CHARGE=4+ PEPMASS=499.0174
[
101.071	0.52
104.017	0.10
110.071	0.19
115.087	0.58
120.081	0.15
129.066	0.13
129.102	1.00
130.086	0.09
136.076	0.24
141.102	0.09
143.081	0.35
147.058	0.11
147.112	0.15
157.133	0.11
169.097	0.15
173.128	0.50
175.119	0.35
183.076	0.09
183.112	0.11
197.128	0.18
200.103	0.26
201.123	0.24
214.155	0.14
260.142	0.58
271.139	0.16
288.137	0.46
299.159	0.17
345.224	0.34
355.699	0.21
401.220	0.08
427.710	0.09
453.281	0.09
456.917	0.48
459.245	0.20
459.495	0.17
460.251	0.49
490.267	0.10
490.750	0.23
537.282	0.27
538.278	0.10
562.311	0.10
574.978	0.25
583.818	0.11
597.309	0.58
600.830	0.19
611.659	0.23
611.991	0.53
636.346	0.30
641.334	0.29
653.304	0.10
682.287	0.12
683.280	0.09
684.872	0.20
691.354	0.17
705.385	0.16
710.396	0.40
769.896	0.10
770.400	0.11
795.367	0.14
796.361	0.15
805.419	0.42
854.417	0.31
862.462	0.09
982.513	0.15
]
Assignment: AAQIAEKDAIKYEQMKR 0.99
Formula: C86H145N25O27S; Calculated monoisotopic mass: 1992.0462 Da; Share of listed intensity explained: 31%; Measured neutral mass: 1992.040 Da
Annotation:
| m/z | ion |
|---|---|
| 101.071 | imm. Q |
| 115.087 | a2 |
| 136.076 | imm. Y |
| 143.081 | b2 |
| 175.119 | y1 |
| 271.139 | b3 |
| 427.710 | y6²⁺ |
| 537.282 | y13³⁺ |
| 562.311 | y4 |
| 574.978 | y14³⁺ |
| 583.818 | y9²⁺ |
| 641.334 | y10²⁺ |
| 691.354 | y5 |
| 705.385 | y11²⁺ |
| 769.896 | y12²⁺ |
| 770.400 | y12²⁺+i |
| 805.419 | y13²⁺ |
| 854.417 | y6 |
| 982.513 | y7 |

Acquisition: Sampled organism(s): Homo sapiens. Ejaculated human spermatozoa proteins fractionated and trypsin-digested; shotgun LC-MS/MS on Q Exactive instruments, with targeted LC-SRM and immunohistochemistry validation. Sample conditions: material: ejaculated spermatozoa. Proteolytic enzyme: trypsin. Fragmented by HCD.